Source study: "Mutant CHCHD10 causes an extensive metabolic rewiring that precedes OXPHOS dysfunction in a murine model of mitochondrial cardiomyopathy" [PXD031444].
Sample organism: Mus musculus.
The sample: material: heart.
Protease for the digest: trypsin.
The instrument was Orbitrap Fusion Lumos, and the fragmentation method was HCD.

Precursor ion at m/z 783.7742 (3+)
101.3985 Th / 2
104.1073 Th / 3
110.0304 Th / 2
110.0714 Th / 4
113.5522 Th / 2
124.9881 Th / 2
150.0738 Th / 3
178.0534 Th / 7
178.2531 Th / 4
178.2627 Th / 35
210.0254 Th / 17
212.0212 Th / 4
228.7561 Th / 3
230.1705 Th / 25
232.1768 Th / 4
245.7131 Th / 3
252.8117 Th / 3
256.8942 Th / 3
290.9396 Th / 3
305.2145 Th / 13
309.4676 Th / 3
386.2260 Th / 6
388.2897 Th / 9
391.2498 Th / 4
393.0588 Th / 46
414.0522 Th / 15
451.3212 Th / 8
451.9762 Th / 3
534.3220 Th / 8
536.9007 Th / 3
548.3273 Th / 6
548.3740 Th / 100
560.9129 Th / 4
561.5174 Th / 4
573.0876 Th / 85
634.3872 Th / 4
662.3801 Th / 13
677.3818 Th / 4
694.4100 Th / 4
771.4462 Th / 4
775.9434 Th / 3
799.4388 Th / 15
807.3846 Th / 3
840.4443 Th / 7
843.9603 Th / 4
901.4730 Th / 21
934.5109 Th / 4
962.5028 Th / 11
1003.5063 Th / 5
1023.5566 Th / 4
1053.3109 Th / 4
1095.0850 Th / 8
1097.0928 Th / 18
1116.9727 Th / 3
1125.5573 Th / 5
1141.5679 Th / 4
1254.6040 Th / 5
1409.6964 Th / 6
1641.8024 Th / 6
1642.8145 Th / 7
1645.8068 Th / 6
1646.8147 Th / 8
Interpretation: (+304.21)-TQQHYYEK(+304.21)DPK(+304.21) (99%)
Modified residues: a TMTpro tag on the N-terminus, a TMTpro tag on K8 and a TMTpro tag on K11
Molecular formula: C88[13C]21H168N20[15N]6O30
Monoisotopic mass: 2348.2946 Da
Mass error: +2.6 ppm
Backbone bonds with an ion: 9 of 10
Order not shown by the fragments: T1-Q2
Fragment ions:
101.3985 Th / 2 [?]
104.1073 Th / 3 [?]
110.0304 Th / 2 [?]
110.0714 Th / 4 [imm(H)]
113.5522 Th / 2 [?]
124.9881 Th / 2 [?]
150.0738 Th / 3 [?]
178.0534 Th / 7 [?]
178.2531 Th / 4 [?]
178.2627 Th / 35 [?]
210.0254 Th / 17 [?]
212.0212 Th / 4 [?]
228.7561 Th / 3 [?]
230.1705 Th / 25 [?]
232.1768 Th / 4 [?]
245.7131 Th / 3 [?]
252.8117 Th / 3 [?]
256.8942 Th / 3 [?]
290.9396 Th / 3 [?]
305.2145 Th / 13 [intact tag]
309.4676 Th / 3 [?]
386.2260 Th / 6 [?]
388.2897 Th / 9 [?]
391.2498 Th / 4 [?]
393.0588 Th / 46 [?]
414.0522 Th / 15 [?]
451.3212 Th / 8 [y1]
451.9762 Th / 3 [?]
534.3220 Th / 8 [b2]
536.9007 Th / 3 [?]
548.3273 Th / 6 [?]
548.3740 Th / 100 [y2]
560.9129 Th / 4 [?]
561.5174 Th / 4 [?]
573.0876 Th / 85 [?]
634.3872 Th / 4 [a3]
662.3801 Th / 13 [b3]
677.3818 Th / 4 [internal-EK(+304.21)D]
694.4100 Th / 4 [y6^2+]
771.4462 Th / 4 [a4]
775.9434 Th / 3 [y7^2+]
799.4388 Th / 15 [b4]
807.3846 Th / 3 [?]
840.4443 Th / 7 [internal-YEK(+304.21)D]
843.9603 Th / 4 [b8^2+]
901.4730 Th / 21 [b9^2+]
934.5109 Th / 4 [a5]
962.5028 Th / 11 [b5]
1003.5063 Th / 5 [?]
1023.5566 Th / 4 [?]
1053.3109 Th / 4 [?]
1095.0850 Th / 8 [?]
1097.0928 Th / 18 [?]
1116.9727 Th / 3 [?]
1125.5573 Th / 5 [b6]
1141.5679 Th / 4 [?]
1254.6040 Th / 5 [b7]
1409.6964 Th / 6 [?]
1641.8024 Th / 6 [?]
1642.8145 Th / 7 [?]
1645.8068 Th / 6 [?]
1646.8147 Th / 8 [?]